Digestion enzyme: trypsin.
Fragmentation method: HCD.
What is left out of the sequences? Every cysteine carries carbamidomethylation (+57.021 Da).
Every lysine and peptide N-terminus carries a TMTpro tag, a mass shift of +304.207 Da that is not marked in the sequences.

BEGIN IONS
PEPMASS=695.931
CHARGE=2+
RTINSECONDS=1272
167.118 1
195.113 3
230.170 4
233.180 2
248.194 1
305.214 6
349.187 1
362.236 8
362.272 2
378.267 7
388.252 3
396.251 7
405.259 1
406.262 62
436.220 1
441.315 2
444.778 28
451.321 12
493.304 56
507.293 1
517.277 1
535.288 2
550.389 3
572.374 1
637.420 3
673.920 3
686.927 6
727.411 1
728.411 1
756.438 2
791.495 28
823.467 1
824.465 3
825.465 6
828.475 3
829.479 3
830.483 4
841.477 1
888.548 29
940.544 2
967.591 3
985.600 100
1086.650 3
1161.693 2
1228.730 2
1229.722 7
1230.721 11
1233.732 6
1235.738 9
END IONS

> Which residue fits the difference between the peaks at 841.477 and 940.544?
The gap comes to 99.067. The residue that fits is valine (V), residue mass 99.068.

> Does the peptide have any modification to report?
No, none to report.

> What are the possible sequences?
{"TPPPGSVK": "99%"}

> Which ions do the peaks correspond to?
985.600 [y7] | 406.262 [b1] | 493.304 [y7++] | 888.548 [y6] | 791.495 [y5] | 444.778 [y6++] | 451.321 [y1] | 378.267 [a1] | 396.251 [y5++] | 686.927 [parent-H2O++] | 305.214 [intact tag] | 550.389 [y2] | 637.420 [y3] | 195.113 [internal PP] | 967.591 [y7-H2O] | 535.288 [internal PPPGSV] | 940.544 [b7] | 823.467 [b6-H2O] | 167.118 [internal PP-CO] | 349.187 [internal PPPG] | 436.220 [internal PPPGS] | 841.477 [b6] | 572.374 [a3]